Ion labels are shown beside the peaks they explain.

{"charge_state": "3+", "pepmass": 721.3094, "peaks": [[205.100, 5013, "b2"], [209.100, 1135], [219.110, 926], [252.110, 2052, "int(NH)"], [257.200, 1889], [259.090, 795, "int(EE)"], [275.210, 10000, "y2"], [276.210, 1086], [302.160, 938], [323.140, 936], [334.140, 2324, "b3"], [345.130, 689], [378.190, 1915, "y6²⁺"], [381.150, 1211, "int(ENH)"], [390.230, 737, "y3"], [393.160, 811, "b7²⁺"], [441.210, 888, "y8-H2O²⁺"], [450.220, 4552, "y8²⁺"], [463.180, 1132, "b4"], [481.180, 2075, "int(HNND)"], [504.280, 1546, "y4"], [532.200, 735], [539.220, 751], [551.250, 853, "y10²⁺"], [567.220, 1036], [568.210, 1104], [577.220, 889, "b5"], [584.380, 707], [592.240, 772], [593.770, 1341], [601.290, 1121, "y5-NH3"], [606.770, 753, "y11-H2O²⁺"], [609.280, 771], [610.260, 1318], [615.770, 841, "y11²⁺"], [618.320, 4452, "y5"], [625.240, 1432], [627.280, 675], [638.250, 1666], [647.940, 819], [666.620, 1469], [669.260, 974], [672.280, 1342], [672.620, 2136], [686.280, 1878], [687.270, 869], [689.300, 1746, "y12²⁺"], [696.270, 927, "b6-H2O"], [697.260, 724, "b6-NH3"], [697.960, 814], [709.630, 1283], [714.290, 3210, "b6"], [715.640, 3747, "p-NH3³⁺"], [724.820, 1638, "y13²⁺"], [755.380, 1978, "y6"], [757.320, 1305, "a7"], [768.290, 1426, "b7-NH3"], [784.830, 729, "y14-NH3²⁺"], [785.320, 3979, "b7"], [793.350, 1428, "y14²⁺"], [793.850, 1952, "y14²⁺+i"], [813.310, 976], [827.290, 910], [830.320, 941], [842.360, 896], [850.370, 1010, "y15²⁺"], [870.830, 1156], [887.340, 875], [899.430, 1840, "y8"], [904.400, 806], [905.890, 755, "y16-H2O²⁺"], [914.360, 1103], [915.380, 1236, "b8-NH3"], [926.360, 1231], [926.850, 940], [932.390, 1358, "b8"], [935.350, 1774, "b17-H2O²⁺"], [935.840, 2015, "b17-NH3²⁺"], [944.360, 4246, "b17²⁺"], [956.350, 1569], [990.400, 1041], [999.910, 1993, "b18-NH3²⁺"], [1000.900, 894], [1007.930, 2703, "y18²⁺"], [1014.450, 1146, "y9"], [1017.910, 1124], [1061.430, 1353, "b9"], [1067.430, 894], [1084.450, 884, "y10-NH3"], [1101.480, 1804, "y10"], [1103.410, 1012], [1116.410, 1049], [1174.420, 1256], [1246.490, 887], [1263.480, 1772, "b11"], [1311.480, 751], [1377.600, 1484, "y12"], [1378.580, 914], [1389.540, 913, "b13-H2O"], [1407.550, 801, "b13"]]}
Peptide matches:
- FGEENHAFESDGSHNNDKK: very high
Error: -1.5 ppm
Share of listed intensity explained: 65%
Measured neutral mass: 2160.906 Da
Residues the ladder does not order: G12-S13

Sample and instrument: The sample was obtained from Rattus norvegicus. Cleavage enzyme: trypsin. Measurements were performed with Q Exactive HF-X as the instrument.